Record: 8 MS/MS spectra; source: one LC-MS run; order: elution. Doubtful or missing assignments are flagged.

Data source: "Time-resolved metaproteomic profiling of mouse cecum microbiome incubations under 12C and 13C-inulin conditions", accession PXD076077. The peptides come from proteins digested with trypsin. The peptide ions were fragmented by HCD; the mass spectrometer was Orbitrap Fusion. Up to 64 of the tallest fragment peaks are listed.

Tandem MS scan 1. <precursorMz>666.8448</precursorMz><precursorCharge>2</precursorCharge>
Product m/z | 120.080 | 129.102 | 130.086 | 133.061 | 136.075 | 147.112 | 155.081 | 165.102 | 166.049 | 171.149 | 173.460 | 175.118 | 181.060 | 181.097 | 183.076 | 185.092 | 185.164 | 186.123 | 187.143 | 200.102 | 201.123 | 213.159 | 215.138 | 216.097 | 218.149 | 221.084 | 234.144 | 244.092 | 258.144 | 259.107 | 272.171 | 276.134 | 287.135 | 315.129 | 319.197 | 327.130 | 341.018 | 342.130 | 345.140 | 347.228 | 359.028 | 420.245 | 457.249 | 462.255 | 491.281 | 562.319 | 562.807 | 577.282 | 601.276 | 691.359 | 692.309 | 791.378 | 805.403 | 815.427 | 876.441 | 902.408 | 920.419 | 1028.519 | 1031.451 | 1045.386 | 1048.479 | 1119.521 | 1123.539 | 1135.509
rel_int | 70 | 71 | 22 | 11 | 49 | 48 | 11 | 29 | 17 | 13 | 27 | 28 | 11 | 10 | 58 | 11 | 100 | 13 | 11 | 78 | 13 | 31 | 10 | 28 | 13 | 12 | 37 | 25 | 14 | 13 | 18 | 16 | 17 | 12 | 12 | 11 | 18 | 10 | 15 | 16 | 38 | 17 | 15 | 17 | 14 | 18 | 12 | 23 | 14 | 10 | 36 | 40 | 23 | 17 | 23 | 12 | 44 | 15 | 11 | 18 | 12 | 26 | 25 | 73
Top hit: LVDQANEAATTAK as its M+1 isotope - confident, 99%
Share of listed intensity explained: 29%
Assigned peaks:
- y1-H2O, 129.102
- y1-NH3, 130.086
- y1, 147.112
- a2, 185.164
- y2-NH3, 201.123
- b2, 213.159
- y2, 218.149
- DQA internal, 315.129
- y3, 319.197
- y4, 420.245
- y5, 491.281
- y6, 562.319
- y7, 691.359
- y8, 805.403
- y9, 876.441
- y11, 1119.521

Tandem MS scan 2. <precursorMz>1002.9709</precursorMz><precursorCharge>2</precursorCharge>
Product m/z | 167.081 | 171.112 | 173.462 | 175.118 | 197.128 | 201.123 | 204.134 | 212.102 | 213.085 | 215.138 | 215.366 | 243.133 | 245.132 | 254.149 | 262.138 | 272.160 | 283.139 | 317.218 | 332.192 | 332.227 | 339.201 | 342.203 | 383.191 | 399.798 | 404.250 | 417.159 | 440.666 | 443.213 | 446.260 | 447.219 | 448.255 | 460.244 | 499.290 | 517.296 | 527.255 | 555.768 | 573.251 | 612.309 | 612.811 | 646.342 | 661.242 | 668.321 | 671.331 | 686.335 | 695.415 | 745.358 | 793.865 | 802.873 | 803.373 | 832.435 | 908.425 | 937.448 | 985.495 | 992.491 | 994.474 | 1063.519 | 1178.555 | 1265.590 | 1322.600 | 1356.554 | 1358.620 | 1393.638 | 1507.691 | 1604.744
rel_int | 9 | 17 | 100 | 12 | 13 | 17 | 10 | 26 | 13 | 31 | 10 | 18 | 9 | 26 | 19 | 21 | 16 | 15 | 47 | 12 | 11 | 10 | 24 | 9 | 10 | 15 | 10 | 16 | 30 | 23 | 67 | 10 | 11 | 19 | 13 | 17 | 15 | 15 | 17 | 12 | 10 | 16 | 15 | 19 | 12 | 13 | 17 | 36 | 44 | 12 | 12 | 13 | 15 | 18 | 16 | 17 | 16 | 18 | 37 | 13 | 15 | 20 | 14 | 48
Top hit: GLTEPNAGSDAGGTETTALDK - confident, 99%
Share of listed intensity explained: 37% | Termini: one end was not made by the enzyme
Assigned peaks:
- b2, 171.112
- b3-H2O, 254.149
- y2, 262.138
- b3, 272.160
- PNA internal, 283.139
- b4-H2O, 383.191
- y4, 446.260
- b6, 612.309
- y17-H2O 2+, 793.865
- y17 2+, 802.873
- y17 2+ M+1, 803.373
- y10, 992.491
- parent-NH3 2+, 994.474
- y11, 1063.519
- y12, 1178.555
- y13, 1265.590
- y14, 1322.600
- y15, 1393.638
- y16, 1507.691
- y17, 1604.744

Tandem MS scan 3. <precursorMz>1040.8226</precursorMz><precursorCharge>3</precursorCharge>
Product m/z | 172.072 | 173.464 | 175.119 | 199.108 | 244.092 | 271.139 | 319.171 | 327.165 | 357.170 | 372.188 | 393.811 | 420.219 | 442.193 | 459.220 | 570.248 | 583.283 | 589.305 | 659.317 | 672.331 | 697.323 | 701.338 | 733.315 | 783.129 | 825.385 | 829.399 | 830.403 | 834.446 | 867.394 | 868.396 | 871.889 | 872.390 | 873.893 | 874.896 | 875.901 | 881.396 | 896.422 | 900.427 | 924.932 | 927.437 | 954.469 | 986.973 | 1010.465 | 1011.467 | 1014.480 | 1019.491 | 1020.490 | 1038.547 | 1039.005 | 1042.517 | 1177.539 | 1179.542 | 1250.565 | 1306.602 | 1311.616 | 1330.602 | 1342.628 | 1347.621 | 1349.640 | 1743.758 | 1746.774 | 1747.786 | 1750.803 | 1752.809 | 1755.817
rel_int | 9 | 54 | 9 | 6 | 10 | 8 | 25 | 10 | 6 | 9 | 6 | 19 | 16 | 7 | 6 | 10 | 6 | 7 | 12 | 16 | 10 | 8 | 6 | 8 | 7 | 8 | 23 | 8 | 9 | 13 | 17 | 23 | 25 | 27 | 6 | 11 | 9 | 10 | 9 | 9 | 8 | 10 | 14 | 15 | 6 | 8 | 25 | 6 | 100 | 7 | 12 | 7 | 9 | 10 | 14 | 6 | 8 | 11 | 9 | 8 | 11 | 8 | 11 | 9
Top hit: GNVTSNINSTNSSVPTQDQYNAQNYTGSR as its M+3 isotope - possible, 60%; GNVTSNIN(+0.98)STNSSVPTQDQYNAQNYTGSR as its M+2 isotope - unlikely, 10%; GNVTSNINSTN(+0.98)SSVPTQDQYNAQNYTGSR as its M+2 isotope - unlikely, 5%
Deamidation and a 13C precursor both add about 1 Da.
Assigned peaks (first sequence):
- b2, 172.072
- y1, 175.119
- b3, 271.139
- y3, 319.171
- PTQ internal, 327.165
- b4, 372.188
- y4, 420.219
- b5-NH3, 442.193
- b5, 459.220
- PTQDQ internal, 570.248
- y5, 583.283
- y6, 697.323
- PTQDQY internal, 733.315
- y7, 825.385
- y15 2+, 871.889
- y15 2+ M+1, 872.390
- y8, 896.422
- y9, 1010.465
- y9 M+1, 1011.467

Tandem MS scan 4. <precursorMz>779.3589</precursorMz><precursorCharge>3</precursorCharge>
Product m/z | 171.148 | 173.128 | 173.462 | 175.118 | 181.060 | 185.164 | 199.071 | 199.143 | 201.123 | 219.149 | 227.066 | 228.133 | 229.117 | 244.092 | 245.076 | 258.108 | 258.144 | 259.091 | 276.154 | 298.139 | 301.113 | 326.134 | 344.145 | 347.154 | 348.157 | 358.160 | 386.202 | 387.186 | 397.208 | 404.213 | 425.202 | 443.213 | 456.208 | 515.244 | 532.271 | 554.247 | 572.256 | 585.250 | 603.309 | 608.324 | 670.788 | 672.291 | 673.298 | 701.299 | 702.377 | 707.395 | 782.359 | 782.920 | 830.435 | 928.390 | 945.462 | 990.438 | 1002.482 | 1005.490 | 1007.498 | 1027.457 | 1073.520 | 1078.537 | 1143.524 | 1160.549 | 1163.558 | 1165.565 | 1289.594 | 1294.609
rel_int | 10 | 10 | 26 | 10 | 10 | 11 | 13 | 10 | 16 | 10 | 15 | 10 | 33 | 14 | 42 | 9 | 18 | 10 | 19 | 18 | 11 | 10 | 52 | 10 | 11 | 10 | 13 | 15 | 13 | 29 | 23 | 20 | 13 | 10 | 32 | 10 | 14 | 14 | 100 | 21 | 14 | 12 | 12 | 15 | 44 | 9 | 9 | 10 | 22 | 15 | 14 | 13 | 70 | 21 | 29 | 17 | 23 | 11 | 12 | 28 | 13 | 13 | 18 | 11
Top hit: EDVVEESGTVESAGDQVAQQEK as its M+2 isotope - confident, 99%
Share of listed intensity explained: 71%
Assigned peaks:
- VV-CO internal, 171.148
- TV-CO internal, 173.128
- VV internal, 199.143
- TV internal, 201.123
- b2-H2O, 227.066
- QV internal, 228.133
- VE internal, 229.117
- DQ internal, 244.092
- b2, 245.076
- QE internal, 258.108
- y2-H2O, 258.144
- EE internal, 259.091
- y2, 276.154
- GDQ internal, 301.113
- b3-H2O, 326.134
- b3, 344.145
- VEE internal, 358.160
- y3-H2O, 386.202
- y3-NH3, 387.186
- y3, 404.213
- b4-H2O, 425.202
- b4, 443.213
- y4-NH3, 515.244
- y4, 532.271
- b5-H2O, 554.247
- b5, 572.256
- y5, 603.309
- a6, 673.298
- b6, 701.299
- y6, 702.377
- y7, 830.435
- b9-H2O, 928.390
- y8, 945.462
- y9, 1002.482
- b10-H2O, 1027.457
- y10, 1073.520
- y11-NH3, 1143.524
- y11, 1160.549
- y12, 1289.594

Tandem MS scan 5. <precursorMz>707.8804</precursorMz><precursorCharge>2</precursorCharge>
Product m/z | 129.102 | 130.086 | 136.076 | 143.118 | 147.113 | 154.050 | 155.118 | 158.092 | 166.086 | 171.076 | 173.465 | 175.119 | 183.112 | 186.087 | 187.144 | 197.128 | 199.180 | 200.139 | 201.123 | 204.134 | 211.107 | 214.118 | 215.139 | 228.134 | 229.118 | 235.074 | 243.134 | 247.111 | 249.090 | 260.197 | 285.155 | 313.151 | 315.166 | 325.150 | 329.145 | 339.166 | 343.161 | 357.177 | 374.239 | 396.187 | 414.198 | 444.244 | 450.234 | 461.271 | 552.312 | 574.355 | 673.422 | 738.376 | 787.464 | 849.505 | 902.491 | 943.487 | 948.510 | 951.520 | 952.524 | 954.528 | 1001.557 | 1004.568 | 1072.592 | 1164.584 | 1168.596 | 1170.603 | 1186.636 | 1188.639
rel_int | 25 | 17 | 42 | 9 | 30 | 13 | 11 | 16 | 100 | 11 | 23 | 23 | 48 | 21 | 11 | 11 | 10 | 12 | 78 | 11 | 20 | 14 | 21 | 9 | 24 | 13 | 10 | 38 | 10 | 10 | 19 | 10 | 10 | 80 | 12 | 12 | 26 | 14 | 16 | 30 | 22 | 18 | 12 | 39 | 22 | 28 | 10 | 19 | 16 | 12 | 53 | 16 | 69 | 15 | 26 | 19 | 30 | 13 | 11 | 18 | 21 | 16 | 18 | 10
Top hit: none found

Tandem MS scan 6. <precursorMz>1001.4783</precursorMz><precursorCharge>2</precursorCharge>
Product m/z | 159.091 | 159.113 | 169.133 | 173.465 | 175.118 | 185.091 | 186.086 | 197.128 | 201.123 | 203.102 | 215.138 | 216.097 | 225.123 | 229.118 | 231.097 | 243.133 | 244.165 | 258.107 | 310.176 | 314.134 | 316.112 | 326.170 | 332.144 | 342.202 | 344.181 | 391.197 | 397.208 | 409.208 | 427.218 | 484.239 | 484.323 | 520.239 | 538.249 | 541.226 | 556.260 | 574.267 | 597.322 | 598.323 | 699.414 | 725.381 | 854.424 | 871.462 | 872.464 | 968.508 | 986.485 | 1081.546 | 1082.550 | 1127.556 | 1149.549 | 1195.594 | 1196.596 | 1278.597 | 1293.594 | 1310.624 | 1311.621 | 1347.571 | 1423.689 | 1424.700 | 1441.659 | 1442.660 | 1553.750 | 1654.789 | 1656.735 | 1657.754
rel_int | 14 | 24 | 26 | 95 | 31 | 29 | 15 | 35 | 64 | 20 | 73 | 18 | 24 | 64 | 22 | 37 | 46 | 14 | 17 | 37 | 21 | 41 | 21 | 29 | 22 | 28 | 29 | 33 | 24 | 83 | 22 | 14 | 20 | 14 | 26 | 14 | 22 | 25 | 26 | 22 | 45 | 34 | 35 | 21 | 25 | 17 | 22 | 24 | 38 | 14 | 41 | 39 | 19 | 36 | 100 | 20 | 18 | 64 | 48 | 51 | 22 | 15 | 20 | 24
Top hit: ELLSFYDFDGDNTPVIR as its M+1 isotope - likely, 75%
Assigned peaks:
- y1, 175.118
- a2, 215.138
- b2-H2O, 225.123
- b2, 243.133
- y4, 484.323
- y6, 699.414
- y8, 871.462
- y8 M+1, 872.464
- y9, 986.485

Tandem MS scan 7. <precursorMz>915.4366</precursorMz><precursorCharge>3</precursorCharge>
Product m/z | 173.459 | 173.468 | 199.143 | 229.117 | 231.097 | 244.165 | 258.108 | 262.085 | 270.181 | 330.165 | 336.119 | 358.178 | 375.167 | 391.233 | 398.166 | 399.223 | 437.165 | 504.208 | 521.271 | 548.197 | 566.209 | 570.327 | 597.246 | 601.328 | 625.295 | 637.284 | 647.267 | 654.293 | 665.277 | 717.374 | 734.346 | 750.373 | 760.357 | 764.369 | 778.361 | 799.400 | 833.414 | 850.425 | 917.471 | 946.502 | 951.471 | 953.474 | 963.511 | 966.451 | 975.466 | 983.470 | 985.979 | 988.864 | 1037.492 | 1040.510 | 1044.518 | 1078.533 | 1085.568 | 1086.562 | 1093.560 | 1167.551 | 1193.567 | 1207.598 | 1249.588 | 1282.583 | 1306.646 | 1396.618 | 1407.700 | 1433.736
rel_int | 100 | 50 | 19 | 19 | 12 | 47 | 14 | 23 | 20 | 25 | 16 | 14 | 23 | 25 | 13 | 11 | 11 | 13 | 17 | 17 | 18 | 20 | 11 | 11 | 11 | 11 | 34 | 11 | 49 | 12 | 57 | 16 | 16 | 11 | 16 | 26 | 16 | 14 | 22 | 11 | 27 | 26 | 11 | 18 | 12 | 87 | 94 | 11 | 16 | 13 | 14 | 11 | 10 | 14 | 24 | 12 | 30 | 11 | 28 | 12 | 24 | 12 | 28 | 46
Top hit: DGYTEVIPPYLVNDASM(+15.99)QGTGQFPK as its M+1 isotope - probable, 90%
Share of listed intensity explained: 32%
Assigned peaks:
- y2, 244.165
- TEV internal, 330.165
- b3, 336.119
- PPY internal, 358.178
- y3, 391.233
- b4, 437.165
- b5-H2O, 548.197
- b5, 566.209
- PPYLV internal, 570.327
- a6, 637.284
- b6-H2O, 647.267
- b6, 665.277
- b7-H2O, 760.357
- b7, 778.361
- y18-CH4SO 2+, 951.471
- y18 2+, 983.470
- y11, 1167.551
- y12, 1282.583
- y13, 1396.618

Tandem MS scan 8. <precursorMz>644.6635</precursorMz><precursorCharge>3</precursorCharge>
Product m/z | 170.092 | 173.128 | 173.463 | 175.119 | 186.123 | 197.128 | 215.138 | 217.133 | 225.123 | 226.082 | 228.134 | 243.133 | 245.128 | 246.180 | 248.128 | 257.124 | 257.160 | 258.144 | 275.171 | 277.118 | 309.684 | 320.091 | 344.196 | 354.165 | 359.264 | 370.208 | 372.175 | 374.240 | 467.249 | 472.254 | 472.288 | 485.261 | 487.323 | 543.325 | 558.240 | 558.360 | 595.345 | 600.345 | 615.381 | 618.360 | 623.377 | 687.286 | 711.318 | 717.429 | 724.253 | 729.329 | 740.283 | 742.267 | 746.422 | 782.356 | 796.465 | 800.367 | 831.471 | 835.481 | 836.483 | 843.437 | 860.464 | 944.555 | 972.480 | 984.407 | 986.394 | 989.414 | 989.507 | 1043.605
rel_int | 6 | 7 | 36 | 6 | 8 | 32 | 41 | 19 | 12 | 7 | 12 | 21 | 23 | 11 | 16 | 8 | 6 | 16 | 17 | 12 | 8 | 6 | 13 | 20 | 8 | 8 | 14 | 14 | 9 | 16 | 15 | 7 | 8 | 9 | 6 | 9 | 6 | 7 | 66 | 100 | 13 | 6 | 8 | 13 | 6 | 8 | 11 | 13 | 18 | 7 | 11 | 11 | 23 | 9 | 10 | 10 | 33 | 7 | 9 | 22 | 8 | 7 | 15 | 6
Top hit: EIELPDPFENMGAQLVK as its M+2 isotope - confident, 99%
Share of listed intensity explained: 34%
Assigned peaks:
- a2, 215.138
- b2-H2O, 225.123
- b2, 243.133
- y2, 246.180
- GAQ internal, 257.124
- b3-H2O, 354.165
- y3, 359.264
- GAQL internal, 370.208
- b3, 372.175
- b4-H2O, 467.249
- b4, 485.261
- y4, 487.323
- y5, 558.360
- y6, 615.381
- y7, 746.422
- y8-NH3, 843.437
- y8, 860.464
- y9-NH3, 972.480
- y9, 989.507